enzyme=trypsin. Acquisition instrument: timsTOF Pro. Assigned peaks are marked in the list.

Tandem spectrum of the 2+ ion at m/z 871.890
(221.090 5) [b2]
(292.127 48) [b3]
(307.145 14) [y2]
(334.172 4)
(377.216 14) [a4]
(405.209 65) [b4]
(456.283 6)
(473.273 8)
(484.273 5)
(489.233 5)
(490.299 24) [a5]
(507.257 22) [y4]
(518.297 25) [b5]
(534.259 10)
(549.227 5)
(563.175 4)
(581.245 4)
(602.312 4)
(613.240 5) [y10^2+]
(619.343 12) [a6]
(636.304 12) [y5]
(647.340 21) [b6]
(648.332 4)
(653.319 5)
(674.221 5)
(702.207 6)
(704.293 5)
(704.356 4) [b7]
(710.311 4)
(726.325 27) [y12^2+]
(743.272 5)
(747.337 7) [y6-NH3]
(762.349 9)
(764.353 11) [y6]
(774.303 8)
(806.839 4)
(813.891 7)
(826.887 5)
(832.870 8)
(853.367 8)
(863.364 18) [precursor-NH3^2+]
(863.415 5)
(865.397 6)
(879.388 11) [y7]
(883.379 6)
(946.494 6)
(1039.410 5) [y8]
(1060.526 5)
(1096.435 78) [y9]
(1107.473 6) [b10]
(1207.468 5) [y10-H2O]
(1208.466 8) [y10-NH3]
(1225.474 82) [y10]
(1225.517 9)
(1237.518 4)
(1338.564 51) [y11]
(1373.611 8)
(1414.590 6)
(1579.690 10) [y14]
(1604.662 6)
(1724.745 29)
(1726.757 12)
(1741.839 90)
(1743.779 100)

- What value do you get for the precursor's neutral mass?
  It is 1741.765 Da, since (m/z − 1.00728) × 2 gives that value.

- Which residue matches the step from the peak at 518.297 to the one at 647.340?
  Taking the difference yields 129.043, in agreement with glutamate (E), residue mass 129.043.

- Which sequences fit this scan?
  YGALLEGC(+57.02)DQETVC(+57.02)K
Chance of being right: 0.99
Not ruled out: nothing close

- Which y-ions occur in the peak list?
  y2, y4, y5, y6, y7, y8, y9, y10, y11, y12 and y14.